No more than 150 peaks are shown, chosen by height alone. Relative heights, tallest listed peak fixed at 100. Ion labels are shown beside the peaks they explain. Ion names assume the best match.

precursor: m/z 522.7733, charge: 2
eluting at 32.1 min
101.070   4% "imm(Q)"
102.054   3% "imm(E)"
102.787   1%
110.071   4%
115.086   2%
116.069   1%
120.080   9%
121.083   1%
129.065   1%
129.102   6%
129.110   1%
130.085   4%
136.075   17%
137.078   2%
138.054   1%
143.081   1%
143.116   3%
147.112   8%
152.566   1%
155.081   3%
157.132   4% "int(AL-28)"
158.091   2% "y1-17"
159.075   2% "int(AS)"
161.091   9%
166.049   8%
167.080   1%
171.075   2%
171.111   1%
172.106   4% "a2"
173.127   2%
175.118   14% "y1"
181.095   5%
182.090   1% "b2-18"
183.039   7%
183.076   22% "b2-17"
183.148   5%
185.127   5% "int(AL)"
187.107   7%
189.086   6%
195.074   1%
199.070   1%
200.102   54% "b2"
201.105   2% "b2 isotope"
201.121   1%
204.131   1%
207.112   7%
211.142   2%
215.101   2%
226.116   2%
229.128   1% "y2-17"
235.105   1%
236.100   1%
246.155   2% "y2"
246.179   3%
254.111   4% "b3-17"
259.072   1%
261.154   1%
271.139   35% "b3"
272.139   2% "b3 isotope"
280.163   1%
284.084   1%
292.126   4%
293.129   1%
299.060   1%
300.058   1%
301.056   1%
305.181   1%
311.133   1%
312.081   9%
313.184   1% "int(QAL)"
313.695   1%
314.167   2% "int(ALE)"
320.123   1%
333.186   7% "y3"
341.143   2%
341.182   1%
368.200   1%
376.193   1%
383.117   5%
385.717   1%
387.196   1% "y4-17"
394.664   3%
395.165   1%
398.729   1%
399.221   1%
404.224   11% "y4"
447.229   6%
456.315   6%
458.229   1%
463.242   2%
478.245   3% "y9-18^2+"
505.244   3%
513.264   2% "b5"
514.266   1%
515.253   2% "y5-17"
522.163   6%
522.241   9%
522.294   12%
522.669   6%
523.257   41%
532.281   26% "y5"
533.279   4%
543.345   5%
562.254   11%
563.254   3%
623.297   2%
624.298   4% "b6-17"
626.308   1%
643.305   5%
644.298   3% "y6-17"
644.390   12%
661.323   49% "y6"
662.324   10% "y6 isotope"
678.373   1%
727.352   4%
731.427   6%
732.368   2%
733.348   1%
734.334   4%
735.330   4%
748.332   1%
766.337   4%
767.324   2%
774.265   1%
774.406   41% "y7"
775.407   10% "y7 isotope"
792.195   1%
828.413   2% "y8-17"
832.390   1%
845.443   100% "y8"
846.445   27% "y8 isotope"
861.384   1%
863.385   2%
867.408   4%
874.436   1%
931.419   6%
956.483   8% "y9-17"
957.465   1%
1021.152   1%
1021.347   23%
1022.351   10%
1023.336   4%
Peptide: AQALEQASAR - very strong, 99%
Modified residues: none; Error: -3.8 ppm; Matched intensity: 53%; Backbone bonds with an ion: 8 of 9; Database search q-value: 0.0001; From protein: Chaperone protein Skp (skp, Q9KPW1); Neutral mass: 1043.532 Da; Order not fixed by the main ion series: A1-Q2

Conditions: The analysed material came from Vibrio cholerae O1 biovar El Tor str. N16961. Anti-FLAG co-immunoprecipitation from mid-log LB cultures; SP3 cleanup, reduction, alkylation, trypsin digestion; nanoLC on Acclaim PepMap C18 (50 cm) coupled to Q Exactive Plus; Proteome Discoverer SequestHT search. Experimental condition: material: cell lysate immunoprecipitate; genotype: wild type with empty vector control; treatment: anti-FLAG pull-down; medium: LB; time: mid-log phase. The enzyme used for digestion was trypsin. The fragmentation method was HCD, and the measurements were made on Q Exactive Plus.